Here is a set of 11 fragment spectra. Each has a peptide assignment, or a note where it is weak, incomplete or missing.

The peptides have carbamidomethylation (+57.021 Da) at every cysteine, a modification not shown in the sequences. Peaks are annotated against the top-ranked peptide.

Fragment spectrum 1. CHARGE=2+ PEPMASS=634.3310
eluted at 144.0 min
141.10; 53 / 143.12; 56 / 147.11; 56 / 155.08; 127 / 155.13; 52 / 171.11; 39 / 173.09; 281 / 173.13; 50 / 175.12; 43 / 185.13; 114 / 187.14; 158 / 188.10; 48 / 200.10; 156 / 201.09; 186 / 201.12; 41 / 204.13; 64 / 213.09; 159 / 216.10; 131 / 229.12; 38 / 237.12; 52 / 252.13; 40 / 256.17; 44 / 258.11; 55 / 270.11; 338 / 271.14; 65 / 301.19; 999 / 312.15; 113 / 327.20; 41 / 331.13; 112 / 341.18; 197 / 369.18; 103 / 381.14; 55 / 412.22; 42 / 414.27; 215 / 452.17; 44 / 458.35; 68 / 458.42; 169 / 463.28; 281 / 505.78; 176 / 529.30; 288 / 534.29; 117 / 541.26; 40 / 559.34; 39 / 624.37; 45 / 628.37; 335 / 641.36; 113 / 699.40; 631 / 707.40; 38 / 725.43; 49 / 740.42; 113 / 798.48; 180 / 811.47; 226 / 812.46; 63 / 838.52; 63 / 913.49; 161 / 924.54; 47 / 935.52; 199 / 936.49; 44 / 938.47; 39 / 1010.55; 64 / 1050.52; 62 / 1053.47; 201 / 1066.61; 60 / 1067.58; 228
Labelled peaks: 204.13 -> y2, 301.19 -> y3, 414.27 -> y4, 529.30 -> y5, 628.37 -> y6, 699.40 -> y7, 798.48 -> y8, 913.49 -> y9, 1010.55 -> y10, 505.78 -> y10++, 1067.58 -> y11, 534.29 -> y11++, 201.09 -> b2, 258.11 -> b3, 452.17 -> b5-H2O, 173.09 -> a2, 143.12 -> int(VA-CO), 155.08 -> int(GP), 171.11 -> int(VA), 201.12 -> int(DL-CO), 213.09 -> int(PD), 229.12 -> int(DL), 270.11 -> int(GPD), 312.15 -> int(PDV), 369.18 -> int(GPDV)
Call: AEGPDVAVDLPKG (confidence 0.99)
Modifications: none
Molecular formula: C55H90N14O20

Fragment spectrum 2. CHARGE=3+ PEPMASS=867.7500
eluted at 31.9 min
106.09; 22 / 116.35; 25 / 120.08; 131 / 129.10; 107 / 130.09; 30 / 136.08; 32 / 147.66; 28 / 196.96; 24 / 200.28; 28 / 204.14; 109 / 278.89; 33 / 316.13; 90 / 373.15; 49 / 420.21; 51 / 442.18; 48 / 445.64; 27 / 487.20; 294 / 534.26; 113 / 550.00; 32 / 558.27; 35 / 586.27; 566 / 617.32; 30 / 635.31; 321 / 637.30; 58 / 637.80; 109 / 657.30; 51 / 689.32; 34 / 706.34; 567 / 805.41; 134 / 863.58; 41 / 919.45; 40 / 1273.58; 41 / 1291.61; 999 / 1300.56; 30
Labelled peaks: 204.14 -> y2, 420.21 -> y4, 534.26 -> y5, 635.31 -> y6, 706.34 -> y7, 805.41 -> y8, 919.45 -> y9, 129.10 -> y1-H2O, 130.09 -> y1-NH3, 689.32 -> y7-NH3, 1291.61 -> y13-NH3, 120.08 -> immonium F, 136.08 -> immonium Y
Call: DFGRKWDPYKQGFGNVATNTDGK (confidence 0.90)
Modifications: none
Molecular formula: C116H169N33O36

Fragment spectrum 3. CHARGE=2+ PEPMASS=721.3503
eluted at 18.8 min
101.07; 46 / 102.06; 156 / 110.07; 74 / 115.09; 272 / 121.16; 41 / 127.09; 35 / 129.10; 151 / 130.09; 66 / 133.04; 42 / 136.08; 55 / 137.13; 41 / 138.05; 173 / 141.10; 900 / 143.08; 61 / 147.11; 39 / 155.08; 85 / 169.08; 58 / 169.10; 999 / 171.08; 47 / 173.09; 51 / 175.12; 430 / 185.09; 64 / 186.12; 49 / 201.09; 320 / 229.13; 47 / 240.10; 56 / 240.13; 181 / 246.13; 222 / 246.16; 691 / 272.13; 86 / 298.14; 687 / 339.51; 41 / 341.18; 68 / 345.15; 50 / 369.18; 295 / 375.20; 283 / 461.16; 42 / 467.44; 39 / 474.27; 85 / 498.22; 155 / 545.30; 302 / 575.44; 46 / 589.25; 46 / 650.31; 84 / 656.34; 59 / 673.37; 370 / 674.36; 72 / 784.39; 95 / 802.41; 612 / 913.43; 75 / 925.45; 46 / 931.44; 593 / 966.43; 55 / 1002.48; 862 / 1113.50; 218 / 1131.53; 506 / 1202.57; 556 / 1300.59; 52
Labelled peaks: 175.12 -> y1, 246.16 -> y2, 375.20 -> y3, 474.27 -> y4, 545.30 -> y5, 673.37 -> y6, 802.41 -> y7, 931.44 -> y8, 1002.48 -> y9, 1131.53 -> y10, 1202.57 -> y11, 650.31 -> y12++, 143.08 -> b2, 240.13 -> b3, 229.13 -> y2-NH3, 656.34 -> y6-NH3, 784.39 -> y7-H2O, 1113.50 -> y10-H2O, 115.09 -> a2, 141.10 -> int(AP-CO), 169.10 -> int(AP), 173.09 -> int(AE-CO), 201.09 -> int(AE), 272.13 -> int(AEA), 298.14 -> int(PAE), 369.18 -> int(APAE), 498.22 -> int(PAEAE), 101.07 -> immonium Q, 102.06 -> immonium E
Call: AAPAEAEEQAVEAR (confidence 0.99)
Modifications: none
Molecular formula: C59H96N18O24

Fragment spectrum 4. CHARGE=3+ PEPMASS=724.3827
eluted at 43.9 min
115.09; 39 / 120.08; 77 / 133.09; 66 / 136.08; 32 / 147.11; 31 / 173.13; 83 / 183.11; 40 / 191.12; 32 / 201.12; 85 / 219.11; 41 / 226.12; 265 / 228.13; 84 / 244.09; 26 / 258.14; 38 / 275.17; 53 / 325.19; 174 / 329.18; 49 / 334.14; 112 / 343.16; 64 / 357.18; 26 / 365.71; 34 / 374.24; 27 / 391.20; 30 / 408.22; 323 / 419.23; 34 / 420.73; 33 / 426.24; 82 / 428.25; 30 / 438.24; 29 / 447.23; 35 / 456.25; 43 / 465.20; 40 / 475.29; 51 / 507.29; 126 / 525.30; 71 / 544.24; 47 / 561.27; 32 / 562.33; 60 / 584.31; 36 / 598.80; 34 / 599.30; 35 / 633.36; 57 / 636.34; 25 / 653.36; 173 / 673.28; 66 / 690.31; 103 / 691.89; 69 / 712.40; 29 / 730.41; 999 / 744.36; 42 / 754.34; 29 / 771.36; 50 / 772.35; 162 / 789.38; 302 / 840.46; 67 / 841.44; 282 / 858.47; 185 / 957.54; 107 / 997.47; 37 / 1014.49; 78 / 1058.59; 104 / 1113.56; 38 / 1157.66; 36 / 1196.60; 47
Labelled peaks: 147.11 -> y1, 275.17 -> y2, 374.24 -> y3, 475.29 -> y4, 633.36 -> y6, 730.41 -> y7, 365.71 -> y7++, 858.47 -> y8, 957.54 -> y9, 1058.59 -> y10, 1157.66 -> y11, 691.89 -> y13++, 219.11 -> b2, 334.14 -> b3, 447.23 -> b4, 561.27 -> b5, 690.31 -> b6, 789.38 -> b7, 1014.49 -> b9, 1113.56 -> b10, 258.14 -> y2-NH3, 712.40 -> y7-H2O, 840.46 -> y8-H2O, 841.44 -> y8-NH3, 420.73 -> y8-H2O++, 544.24 -> b5-NH3, 673.28 -> b6-NH3, 771.36 -> b7-H2O, 772.35 -> b7-NH3, 997.47 -> b9-NH3, 1196.60 -> b11-H2O, 191.12 -> a2, 419.23 -> a4, 173.13 -> int(VT-CO), 183.11 -> int(VT-H2O), 201.12 -> int(VT), 226.12 -> int(PQ), 228.13 -> int(LN), 244.09 -> int(NE), 325.19 -> int(VPQ), 329.18 -> int(QVT), 343.16 -> int(DLN), 357.18 -> int(LNE), 426.24 -> int(PQVT), 428.25 -> int(QVTV), 456.25 -> int(LNEV), 525.30 -> int(PQVTV), 584.31 -> int(PASTVQ), 653.36 -> int(PQVTVQ), 120.08 -> immonium F
Call: FADLNEVPQVTVQPASTVQK (confidence 0.99)
Modifications: none
Molecular formula: C96H155N25O32

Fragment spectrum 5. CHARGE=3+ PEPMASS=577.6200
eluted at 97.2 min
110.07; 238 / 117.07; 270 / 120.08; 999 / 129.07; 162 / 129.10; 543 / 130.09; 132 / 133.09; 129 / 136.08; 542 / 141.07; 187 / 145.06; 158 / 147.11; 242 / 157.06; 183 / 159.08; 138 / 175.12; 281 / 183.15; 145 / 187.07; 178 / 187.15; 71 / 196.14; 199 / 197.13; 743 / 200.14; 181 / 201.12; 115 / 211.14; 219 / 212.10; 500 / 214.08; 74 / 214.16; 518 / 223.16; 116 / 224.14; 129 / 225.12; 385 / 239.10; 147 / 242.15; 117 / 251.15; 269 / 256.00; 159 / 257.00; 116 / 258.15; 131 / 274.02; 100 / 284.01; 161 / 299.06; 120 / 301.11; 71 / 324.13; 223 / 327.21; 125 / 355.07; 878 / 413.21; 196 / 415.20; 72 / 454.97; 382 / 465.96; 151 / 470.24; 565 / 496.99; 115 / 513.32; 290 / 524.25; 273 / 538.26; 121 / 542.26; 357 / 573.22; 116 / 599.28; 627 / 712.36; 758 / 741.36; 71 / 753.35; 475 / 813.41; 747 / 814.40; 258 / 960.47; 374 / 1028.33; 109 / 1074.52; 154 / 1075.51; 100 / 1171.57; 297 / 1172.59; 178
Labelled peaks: 147.11 -> y1, 413.21 -> y3, 470.24 -> y4, 599.28 -> y5, 712.36 -> y6, 813.41 -> y7, 960.47 -> y8, 1074.52 -> y9, 1171.57 -> y10, 242.15 -> b2, 129.10 -> y1-H2O, 130.09 -> y1-NH3, 258.15 -> y2-H2O, 224.14 -> b2-H2O, 225.12 -> b2-NH3, 542.26 -> b6-H2O, 753.35 -> b8-H2O, 214.16 -> a2, 117.07 -> int(GS-CO), 145.06 -> int(GS), 159.08 -> int(EG-CO), 187.07 -> int(EG), 212.10 -> int(PN), 110.07 -> immonium H, 120.08 -> immonium F
Call: QLGSSSPNFTLEGHEK (confidence 0.99)
Modifications: none
Molecular formula: C74H115N21O27

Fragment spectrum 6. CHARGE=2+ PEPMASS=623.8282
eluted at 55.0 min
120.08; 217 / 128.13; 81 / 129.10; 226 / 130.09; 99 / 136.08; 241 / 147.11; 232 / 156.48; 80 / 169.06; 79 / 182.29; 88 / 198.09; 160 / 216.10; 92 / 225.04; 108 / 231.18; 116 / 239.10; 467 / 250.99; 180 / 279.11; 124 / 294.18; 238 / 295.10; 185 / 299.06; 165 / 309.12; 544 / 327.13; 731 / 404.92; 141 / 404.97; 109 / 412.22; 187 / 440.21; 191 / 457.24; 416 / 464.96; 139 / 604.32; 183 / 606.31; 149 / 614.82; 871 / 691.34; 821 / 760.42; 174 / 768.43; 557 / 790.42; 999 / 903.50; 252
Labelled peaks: 147.11 -> y1, 294.18 -> y2, 604.32 -> y4, 691.34 -> y5, 903.50 -> y7, 216.10 -> b2, 457.24 -> b4, 790.42 -> b7, 129.10 -> y1-H2O, 130.09 -> y1-NH3, 198.09 -> b2-H2O, 327.13 -> b3-NH3, 440.21 -> b4-NH3, 614.82 -> precursor-H2O++, 120.08 -> immonium F, 136.08 -> immonium Y
Call: QSQIVSFYFK (confidence 0.99)
Modifications: none
Molecular formula: C60H87N13O16

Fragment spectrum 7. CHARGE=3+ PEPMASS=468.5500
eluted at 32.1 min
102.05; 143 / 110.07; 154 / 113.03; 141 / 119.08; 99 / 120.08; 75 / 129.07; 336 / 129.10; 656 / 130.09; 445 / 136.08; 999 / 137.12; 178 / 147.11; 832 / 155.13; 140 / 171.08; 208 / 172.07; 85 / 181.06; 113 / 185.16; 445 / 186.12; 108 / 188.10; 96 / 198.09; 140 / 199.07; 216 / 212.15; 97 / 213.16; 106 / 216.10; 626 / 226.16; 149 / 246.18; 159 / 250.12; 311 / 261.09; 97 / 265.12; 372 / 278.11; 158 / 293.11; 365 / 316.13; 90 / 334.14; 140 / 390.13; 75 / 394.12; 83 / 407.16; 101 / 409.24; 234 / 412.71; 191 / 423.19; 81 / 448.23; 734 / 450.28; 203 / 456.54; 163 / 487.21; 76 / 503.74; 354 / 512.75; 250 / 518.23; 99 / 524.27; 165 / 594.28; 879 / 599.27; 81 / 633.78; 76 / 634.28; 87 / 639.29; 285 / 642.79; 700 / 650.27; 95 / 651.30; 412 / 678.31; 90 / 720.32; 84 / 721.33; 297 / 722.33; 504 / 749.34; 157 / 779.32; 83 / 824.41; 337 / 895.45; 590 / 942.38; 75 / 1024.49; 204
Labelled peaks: 147.11 -> y1, 246.18 -> y2, 409.24 -> y3, 524.27 -> y4, 639.29 -> y5, 824.41 -> y7, 412.71 -> y7++, 895.45 -> y8, 448.23 -> y8++, 1024.49 -> y9, 512.75 -> y9++, 594.28 -> y10++, 651.30 -> y11++, 216.10 -> b2, 129.10 -> y1-H2O, 130.09 -> y1-NH3, 503.74 -> y9-H2O++, 642.79 -> y11-NH3++, 198.09 -> b2-H2O, 199.07 -> b2-NH3, 188.10 -> a2, 129.07 -> int(AG), 186.12 -> int(GK), 250.12 -> int(NY-CO), 265.12 -> int(YE-CO), 278.11 -> int(NY), 293.11 -> int(YE), 394.12 -> int(DDY), 407.16 -> int(NYE), 102.05 -> immonium E, 136.08 -> immonium Y
Call: TNYEAGKDDYVK via the M+1 peak (confidence 0.90)
Modifications: none
Molecular formula: C61H91N15O23

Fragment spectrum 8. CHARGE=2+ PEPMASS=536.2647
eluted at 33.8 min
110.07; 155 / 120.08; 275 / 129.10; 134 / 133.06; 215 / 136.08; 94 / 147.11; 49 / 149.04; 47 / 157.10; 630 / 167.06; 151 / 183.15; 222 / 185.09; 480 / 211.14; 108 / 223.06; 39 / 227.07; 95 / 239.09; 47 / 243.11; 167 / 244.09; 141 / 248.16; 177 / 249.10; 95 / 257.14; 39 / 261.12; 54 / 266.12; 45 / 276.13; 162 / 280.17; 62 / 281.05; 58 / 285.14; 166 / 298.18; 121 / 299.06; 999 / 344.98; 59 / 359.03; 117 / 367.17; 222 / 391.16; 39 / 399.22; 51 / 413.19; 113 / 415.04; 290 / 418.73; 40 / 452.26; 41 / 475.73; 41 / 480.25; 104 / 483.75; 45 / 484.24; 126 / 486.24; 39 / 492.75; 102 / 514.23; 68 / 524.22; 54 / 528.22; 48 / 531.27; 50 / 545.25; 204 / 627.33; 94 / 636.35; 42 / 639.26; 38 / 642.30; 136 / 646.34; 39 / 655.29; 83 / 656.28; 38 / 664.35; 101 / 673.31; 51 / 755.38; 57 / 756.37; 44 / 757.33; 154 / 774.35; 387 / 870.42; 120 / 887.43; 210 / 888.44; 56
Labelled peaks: 133.06 -> y1, 261.12 -> y2, 545.25 -> y4, 673.31 -> y5, 774.35 -> y6, 887.43 -> y7, 492.75 -> y8++, 185.09 -> b2, 298.18 -> b3, 399.22 -> b4, 243.11 -> y2-H2O, 244.09 -> y2-NH3, 391.16 -> y3-NH3, 528.22 -> y4-NH3, 656.28 -> y5-NH3, 757.33 -> y6-NH3, 483.75 -> y8-H2O++, 280.17 -> b3-H2O, 646.34 -> b6-H2O, 157.10 -> a2, 183.15 -> int(PL-CO), 211.14 -> int(PL), 257.14 -> int(HF-CO), 266.12 -> int(QH), 276.13 -> int(FQ), 285.14 -> int(HF), 367.17 -> int(TQH), 413.19 -> int(QHF), 480.25 -> int(LTQH), 110.07 -> immonium H, 120.08 -> immonium F
Call: SPLTQHFQN (confidence 0.99)
Modifications: none
Molecular formula: C47H70N14O15

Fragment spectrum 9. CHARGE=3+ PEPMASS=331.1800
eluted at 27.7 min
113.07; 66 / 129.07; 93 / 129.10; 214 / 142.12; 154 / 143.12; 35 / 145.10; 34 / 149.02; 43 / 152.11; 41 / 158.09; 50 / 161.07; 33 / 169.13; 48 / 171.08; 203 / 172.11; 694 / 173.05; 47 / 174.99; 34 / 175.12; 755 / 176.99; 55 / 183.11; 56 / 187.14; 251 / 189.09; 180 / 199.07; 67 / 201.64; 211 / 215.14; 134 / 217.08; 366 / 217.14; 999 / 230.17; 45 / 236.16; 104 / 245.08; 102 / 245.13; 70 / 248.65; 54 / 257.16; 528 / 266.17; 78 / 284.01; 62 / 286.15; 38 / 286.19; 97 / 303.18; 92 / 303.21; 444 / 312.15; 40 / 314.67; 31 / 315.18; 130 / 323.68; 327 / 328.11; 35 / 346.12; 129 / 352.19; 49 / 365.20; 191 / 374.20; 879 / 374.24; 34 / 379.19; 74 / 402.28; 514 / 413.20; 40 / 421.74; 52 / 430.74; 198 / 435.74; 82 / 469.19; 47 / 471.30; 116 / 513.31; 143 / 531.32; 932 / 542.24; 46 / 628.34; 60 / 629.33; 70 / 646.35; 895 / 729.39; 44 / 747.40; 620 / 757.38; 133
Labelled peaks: 175.12 -> y1, 303.21 -> y2, 402.28 -> y3, 201.64 -> y3++, 531.32 -> y4, 266.17 -> y4++, 646.35 -> y5, 323.68 -> y5++, 747.40 -> y6, 374.20 -> y6++, 430.74 -> y7++, 245.13 -> b2, 158.09 -> y1-NH3, 286.19 -> y2-NH3, 513.31 -> y4-H2O, 257.16 -> y4-H2O++, 628.34 -> y5-H2O, 314.67 -> y5-H2O++, 729.39 -> y6-H2O, 365.20 -> y6-H2O++, 421.74 -> y7-H2O++, 217.14 -> a2, 187.14 -> int(IT-CO), 189.09 -> int(TD-CO), 199.07 -> int(TD-H2O), 215.14 -> int(IT), 217.08 -> int(TD), 245.08 -> int(DE), 328.11 -> int(TDE-H2O), 346.12 -> int(TDE)
Call: MITDEVKR (confidence 0.90)
Modifications: none
Molecular formula: C41H74N12O14S

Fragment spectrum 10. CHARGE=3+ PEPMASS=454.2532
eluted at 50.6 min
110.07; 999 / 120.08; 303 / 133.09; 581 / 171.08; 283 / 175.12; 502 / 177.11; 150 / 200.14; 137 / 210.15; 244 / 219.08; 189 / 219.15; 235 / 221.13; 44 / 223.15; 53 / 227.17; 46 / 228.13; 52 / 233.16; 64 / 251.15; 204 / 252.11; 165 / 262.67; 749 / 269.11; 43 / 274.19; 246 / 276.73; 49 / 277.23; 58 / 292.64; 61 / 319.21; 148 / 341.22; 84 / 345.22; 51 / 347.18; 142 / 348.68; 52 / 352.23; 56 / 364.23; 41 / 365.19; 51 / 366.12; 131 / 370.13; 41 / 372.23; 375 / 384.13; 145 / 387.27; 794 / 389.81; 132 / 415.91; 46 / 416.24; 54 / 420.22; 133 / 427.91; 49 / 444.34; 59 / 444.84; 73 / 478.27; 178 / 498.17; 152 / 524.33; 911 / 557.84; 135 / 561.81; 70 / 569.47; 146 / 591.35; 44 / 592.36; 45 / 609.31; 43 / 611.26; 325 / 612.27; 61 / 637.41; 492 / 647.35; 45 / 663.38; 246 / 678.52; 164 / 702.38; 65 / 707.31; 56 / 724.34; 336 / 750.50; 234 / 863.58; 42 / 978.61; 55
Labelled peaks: 175.12 -> y1, 274.19 -> y2, 387.27 -> y3, 524.33 -> y4, 262.67 -> y4++, 637.41 -> y5, 319.21 -> y5++, 750.50 -> y6, 863.58 -> y7, 557.84 -> y9++, 372.23 -> y9+++, 415.91 -> y10+++, 384.13 -> b3, 498.17 -> b4, 611.26 -> b5, 724.34 -> b6, 366.12 -> b3-H2O, 707.31 -> b6-NH3, 219.08 -> a2, 200.14 -> int(NL-CO), 223.15 -> int(IH-CO), 227.17 -> int(LL), 228.13 -> int(NL), 251.15 -> int(IH), 252.11 -> int(HN), 269.11 -> int(MH), 341.22 -> int(NLL), 364.23 -> int(LIH), 365.19 -> int(HNL), 478.27 -> int(HNLL), 110.07 -> immonium H, 416.24 -> y10+++ isotope
Call: N[Deamidated]MHNLLIHLVR (confidence 0.95)
Modifications: deamidation on N1
Molecular formula: C60H101N19O15S

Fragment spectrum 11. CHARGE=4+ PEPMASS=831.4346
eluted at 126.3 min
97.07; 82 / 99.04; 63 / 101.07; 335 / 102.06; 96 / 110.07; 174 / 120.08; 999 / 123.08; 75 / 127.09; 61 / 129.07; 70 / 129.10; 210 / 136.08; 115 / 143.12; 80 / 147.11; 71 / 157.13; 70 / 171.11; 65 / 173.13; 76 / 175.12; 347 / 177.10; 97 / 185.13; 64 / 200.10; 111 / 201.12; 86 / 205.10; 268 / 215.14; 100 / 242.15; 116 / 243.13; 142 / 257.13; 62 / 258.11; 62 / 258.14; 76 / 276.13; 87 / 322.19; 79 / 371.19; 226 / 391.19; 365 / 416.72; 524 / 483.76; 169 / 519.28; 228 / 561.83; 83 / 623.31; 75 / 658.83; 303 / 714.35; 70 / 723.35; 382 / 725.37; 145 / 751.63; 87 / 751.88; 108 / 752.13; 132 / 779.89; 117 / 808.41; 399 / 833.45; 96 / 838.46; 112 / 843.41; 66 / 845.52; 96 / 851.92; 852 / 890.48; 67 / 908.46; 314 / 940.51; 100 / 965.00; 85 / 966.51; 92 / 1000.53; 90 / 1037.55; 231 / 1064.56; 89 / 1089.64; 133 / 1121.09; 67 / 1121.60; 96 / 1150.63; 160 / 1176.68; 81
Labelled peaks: 175.12 -> y1, 391.19 -> y3, 416.72 -> y7++, 623.31 -> y11++, 658.83 -> y12++, 723.35 -> y13++, 779.89 -> y14++, 808.41 -> y15++, 851.92 -> y16++, 908.46 -> y17++, 965.00 -> y18++, 1000.53 -> y19++, 1064.56 -> y20++, 1121.09 -> y21++, 714.35 -> y13-H2O++, 843.41 -> y16-NH3++, 102.06 -> a1, 129.07 -> int(GA), 143.12 -> int(GI-CO), 157.13 -> int(LA-CO), 171.11 -> int(GI), 173.13 -> int(IS-CO), 177.10 -> int(FG-CO), 185.13 -> int(LA), 200.10 -> int(QA), 201.12 -> int(IS), 205.10 -> int(FG), 215.14 -> int(Q[Deamidated]L-CO), 242.15 -> int(IQ), 243.13 -> int(Q[Deamidated]L), 258.11 -> int(GAQ[Deamidated]), 258.14 -> int(ISG), 276.13 -> int(FGA), 322.19 -> int(LAH), 371.19 -> int(GAQ[Deamidated]L), 101.07 -> immonium Q, 110.07 -> immonium H, 120.08 -> immonium F
Call: EARFGAQ[Deamidated]LAHIQALISGIEAQLGDVRADSER (confidence 0.70) / EARFGAQLAHIQALISGIEAQLGDVRADSER via the M+1 peak (confidence 0.15) / EARFGAQLAHIQ[Deamidated]ALISGIEAQLGDVRADSER (confidence 0.10)

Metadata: Organism of origin: Homo sapiens. Fragmentation technique: HCD.